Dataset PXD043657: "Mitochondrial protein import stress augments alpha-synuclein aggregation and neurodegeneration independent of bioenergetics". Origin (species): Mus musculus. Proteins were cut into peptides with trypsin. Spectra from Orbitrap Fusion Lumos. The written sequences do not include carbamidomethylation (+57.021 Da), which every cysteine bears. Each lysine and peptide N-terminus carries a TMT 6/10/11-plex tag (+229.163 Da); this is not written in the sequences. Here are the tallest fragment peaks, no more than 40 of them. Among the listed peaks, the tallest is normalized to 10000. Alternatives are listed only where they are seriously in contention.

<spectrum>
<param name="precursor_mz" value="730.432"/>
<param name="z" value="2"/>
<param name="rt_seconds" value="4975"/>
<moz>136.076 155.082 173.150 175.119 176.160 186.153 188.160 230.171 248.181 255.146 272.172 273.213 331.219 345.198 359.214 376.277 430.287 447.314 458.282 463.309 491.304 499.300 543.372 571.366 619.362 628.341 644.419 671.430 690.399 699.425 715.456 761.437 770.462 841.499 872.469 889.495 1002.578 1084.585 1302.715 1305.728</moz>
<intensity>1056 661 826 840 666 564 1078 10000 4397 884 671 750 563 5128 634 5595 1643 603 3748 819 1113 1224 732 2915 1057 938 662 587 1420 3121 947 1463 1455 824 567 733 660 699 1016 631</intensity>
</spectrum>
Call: DLLQAAQDK, probability 99%
PTMs: only the fixed ones
Molecular formula: C58[13C]8H112N14[15N]2O20
Monoisotopic mass: 1458.8448 Da
Explained intensity: 68%
Protein match: Laminin subunit beta-2 (Lamb2, Q61292)
Position in protein: 1741-1749
Organism: Mus musculus
Precursor neutral mass: 1458.849 Da
Residues whose order the peaks leave open: none
Peaks accounted for: whole tag at 230.171; b1 at 345.198; y1 at 376.277; a2 at 430.287; b2 at 458.282; y2 at 491.304; a3 at 543.372; b3 at 571.366; y3 at 619.362; a4 at 671.430; y4 at 690.399; b4 at 699.425; y5 at 761.437; b5 at 770.462; b6 at 841.499; y6-NH3 at 872.469; y6 at 889.495; y7 at 1002.578; b8 at 1084.585